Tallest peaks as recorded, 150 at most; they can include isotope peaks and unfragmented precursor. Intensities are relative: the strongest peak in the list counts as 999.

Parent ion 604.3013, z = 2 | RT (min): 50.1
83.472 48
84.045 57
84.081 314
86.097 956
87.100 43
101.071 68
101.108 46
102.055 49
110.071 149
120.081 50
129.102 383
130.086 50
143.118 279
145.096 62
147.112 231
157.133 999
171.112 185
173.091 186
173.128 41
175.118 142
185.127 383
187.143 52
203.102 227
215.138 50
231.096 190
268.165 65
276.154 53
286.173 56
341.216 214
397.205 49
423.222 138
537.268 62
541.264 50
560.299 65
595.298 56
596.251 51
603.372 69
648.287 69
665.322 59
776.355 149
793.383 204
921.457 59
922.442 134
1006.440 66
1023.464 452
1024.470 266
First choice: AITEQQNFEK
Reliability: 99%
Calculated mass: 1206.5881 Da; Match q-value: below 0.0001; Protein: Chromatin structure-remodeling complex subunit RSC7 (NPL6, P32832); Residues: 421-430; Stretches of unproven order: A1-I2
Assignments:
  84.045 immonium E-H2O
  84.081 immonium K-NH3
  86.097 immonium L/I
  87.100 immonium L/I isotope
  101.071 immonium Q
  101.108 immonium K
  102.055 immonium E
  120.081 immonium F
  129.102 y1-H2O
  130.086 y1-NH3
  147.112 y1
  157.133 a2
  185.127 b2
  187.143 int IT-CO
  203.102 int TE-CO
  215.138 int IT
  231.096 int TE
  268.165 b3-H2O
  276.154 y2
  286.173 b3
  397.205 b4-H2O
  423.222 y3
  537.268 y4
  595.298 precursor-H2O++
  648.287 y5-NH3
  665.322 y5
  776.355 y6-NH3
  793.383 y6
  1006.440 y8-NH3
  1023.464 y8
  1024.470 y8 isotope

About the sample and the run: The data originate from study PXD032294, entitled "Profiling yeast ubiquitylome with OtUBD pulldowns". Sample organism: Saccharomyces cerevisiae. Experimental condition: material: whole cell lysate, affinity pulldown eluate; medium: YPD; time: mid-exponential phase. Digestion protease: trypsin. Data acquired on Q Exactive.